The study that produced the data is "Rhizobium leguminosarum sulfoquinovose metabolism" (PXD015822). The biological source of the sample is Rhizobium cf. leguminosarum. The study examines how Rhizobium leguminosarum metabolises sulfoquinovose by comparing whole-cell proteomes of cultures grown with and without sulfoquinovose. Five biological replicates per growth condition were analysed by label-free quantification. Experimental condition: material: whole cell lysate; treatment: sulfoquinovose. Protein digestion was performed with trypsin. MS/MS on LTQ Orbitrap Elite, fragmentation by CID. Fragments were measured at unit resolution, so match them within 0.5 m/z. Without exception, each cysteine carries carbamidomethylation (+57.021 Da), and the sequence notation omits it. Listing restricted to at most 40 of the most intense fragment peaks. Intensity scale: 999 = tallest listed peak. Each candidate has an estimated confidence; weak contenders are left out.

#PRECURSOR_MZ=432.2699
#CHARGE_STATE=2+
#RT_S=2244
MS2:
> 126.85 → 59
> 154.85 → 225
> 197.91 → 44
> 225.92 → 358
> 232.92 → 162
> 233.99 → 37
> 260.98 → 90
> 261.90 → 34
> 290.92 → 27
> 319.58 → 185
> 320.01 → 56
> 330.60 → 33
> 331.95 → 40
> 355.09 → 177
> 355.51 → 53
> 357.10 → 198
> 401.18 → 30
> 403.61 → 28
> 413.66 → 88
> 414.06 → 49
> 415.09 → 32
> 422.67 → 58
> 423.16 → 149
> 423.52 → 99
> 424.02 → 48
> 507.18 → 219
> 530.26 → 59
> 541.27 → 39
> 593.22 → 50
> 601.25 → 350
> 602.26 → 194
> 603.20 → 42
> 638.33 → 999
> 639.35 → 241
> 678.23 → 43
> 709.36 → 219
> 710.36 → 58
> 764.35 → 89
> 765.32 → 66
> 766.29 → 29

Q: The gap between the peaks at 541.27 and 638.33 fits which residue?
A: The spacing of 97.06 matches proline (P), whose residue mass is 97.05.

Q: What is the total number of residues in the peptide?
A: Its length is 9 residues.

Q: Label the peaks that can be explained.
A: 357.10 -> y3 +PLK | 541.27 -> y5 +AI | 638.33 -> y6 +P | 319.58 -> y6^2 | 709.36 -> y7 +A | 355.09 -> y7^2 | 403.61 -> y8^2 +P | 154.85 -> b2 +GP | 225.92 -> b3 +A | 507.18 -> b6 +PAI | 197.91 -> a3 | 423.16 -> precursor-H2O^2 | 639.35 -> y6+i | 710.36 -> y7+i

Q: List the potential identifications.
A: GPAPAIPLK
Confidence in the match: very strong, 98%

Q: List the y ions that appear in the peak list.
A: y3, y5, y6, y7 and y8.